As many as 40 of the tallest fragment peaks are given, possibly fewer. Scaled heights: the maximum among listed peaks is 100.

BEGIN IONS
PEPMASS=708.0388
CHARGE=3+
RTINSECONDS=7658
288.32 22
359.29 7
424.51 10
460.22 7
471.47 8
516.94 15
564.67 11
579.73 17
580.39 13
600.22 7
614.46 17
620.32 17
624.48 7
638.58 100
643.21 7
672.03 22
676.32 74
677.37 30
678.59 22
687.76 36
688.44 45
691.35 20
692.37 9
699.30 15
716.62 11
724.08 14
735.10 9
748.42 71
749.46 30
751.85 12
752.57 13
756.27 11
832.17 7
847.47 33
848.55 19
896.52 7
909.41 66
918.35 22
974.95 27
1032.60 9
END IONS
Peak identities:
288.32  y2
460.22  y4
620.32  y5
691.35  y6
748.42  y7
847.47  y8
424.51  y8++
724.08  y14++
676.32  b4
1032.60  b7
516.94  b7++
638.58  b10++
687.76  b11++
716.62  b12++
751.85  b13++
832.17  b14++
918.35  b16++
974.95  b17++
677.37  b4 M+1
692.37  y6 M+1
749.46  y7 M+1
848.55  y8 M+1
Peptide call: [+229.1629]-EFGIPC[+57.0215]VSGVVGAC[+57.0215]TAIR - 99%
Modified residues: a TMT 6/10/11-plex tag on the N-terminus, carbamidomethylation on C6 and carbamidomethylation on C14
Chemical formula: C89[13C]4H153N24[15N]O27S2
Mass error: +1.5 ppm
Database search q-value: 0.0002
Order not shown by the fragments: E1-I4, P5-V7, S8-V10, T15-A16

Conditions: Species of origin: Paratrimastix pyriformis. Conditions of this sample: material: cells; tmt channels: differential centrifugation subcellular fractions (LOPIT). Digestion of the proteins employed trypsin. Peptides were fragmented with CID and the spectra were recorded on Orbitrap Fusion. Low-resolution MS/MS; allow 0.5 m/z on fragment masses.